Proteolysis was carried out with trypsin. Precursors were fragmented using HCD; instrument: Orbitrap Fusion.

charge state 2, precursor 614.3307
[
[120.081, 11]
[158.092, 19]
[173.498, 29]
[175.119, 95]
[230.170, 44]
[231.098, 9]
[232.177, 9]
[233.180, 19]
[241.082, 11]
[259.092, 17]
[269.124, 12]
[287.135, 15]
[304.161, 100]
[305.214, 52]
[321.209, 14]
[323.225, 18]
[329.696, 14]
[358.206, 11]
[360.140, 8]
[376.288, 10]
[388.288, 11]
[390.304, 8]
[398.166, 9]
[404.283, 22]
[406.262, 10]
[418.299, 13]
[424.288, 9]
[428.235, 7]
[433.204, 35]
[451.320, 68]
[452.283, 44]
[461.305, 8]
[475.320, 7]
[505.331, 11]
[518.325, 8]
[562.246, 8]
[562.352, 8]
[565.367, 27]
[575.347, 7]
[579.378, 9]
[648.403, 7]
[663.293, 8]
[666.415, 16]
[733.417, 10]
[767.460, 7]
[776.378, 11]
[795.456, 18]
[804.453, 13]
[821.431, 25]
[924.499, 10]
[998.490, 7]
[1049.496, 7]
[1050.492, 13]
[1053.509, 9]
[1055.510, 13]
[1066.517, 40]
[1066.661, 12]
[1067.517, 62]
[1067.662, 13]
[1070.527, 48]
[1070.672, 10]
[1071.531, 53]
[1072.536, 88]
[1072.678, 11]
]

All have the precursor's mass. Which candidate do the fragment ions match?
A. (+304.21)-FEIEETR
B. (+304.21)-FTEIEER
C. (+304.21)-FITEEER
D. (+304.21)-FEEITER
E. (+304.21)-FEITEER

C. b and y ion matches: 3 for A, 7 for B, 11 for C, 5 for D and 7 for E.

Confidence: secure
Marked peaks: y1 (175.119) | y2 (304.161) | y3 (433.204) | y4 (562.246) | y5 (663.293) | y6 (776.378) | b1 (452.283) | b2 (565.367) | b3 (666.415) | b4 (795.456) | b5 (924.499) | y1-NH3 (158.092) | y2-NH3 (287.135) | b3-H2O (648.403) | a1 (424.288) | a4 (767.460) | int TEE (360.140) | imm(F) (120.081) | whole tag (305.214)